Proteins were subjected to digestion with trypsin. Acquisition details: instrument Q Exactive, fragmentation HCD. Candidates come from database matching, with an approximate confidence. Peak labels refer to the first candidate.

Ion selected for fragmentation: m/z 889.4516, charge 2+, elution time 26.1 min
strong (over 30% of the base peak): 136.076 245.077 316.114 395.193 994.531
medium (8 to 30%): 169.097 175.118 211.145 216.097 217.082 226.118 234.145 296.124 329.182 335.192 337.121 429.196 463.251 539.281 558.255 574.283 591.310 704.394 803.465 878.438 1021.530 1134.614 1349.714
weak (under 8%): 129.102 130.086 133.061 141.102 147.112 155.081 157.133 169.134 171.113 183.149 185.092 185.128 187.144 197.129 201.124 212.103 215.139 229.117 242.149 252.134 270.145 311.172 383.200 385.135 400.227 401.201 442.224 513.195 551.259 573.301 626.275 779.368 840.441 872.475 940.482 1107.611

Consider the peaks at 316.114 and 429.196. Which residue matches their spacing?
The residue mass of leucine or isoleucine (L/I) is 113.084, which matches the gap of 113.082.

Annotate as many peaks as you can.
y1 = 147.112 | y2 = 234.145 | y3 = 335.192 | y5 = 463.251 | y6 = 591.310 | y7 = 704.394 | y8 = 803.465 | y10 = 1021.530 | y11 = 1134.614 | y13 = 1349.714 | b2 = 245.077 | b3 = 316.114 | b4 = 429.196 | y1-H2O = 129.102 | y1-NH3 = 130.086 | y6-H2O = 573.301 | y6-NH3 = 574.283 | y9-H2O = 872.475 | b6-H2O = 626.275 | a2 = 217.082 | a4 = 401.201 | int(AI-CO) = 157.133 | int(AI) = 185.128 | int(IS) = 201.124 | int(SQ) = 216.097 | int(QL) = 242.149 | int(ISQ-H2O) = 311.172 | int(ISQ) = 329.182

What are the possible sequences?
N[+0.9840]EAISQLMSVIQGATSK - confident

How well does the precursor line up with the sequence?
Compared with the calculated m/z (889.4537), the error amounts to -2.3 ppm.

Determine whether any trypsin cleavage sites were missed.
Count: 0.